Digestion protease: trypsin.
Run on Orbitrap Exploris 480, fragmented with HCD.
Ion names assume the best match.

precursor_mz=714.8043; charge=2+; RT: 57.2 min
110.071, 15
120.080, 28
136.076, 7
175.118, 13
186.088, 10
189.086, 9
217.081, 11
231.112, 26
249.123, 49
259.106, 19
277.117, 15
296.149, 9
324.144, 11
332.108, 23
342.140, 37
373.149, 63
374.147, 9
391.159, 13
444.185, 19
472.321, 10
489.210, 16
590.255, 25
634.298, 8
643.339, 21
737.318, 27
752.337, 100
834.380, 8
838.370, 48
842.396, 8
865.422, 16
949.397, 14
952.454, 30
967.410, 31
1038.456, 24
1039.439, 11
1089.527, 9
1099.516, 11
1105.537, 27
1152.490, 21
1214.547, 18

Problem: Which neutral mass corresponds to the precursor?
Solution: Subtract 1.00728 from the m/z and multiply the result by 2: 1427.594 Da.

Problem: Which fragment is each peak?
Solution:
342.140 → y3 +HAD
489.210 → y4 +F
590.255 → y5 +T
737.318 → y6 +F
838.370 → y7 +T
967.410 → y8 +E
1038.456 → y9 +A
1152.490 → y10 +N
277.117 → b2 +EF
391.159 → b3 +N
949.397 → y8-18
259.106 → b2-18
373.149 → b3-18
444.185 → b4-18
249.123 → a2
186.088 → internal NA
110.071 → imm(H)
120.080 → imm(F)

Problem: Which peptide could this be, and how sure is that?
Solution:
#1 EFNAETFTFHAD (prob. 0.99)

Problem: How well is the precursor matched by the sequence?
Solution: Taking 714.8070 as the calculated m/z, the error equals -3.7 ppm.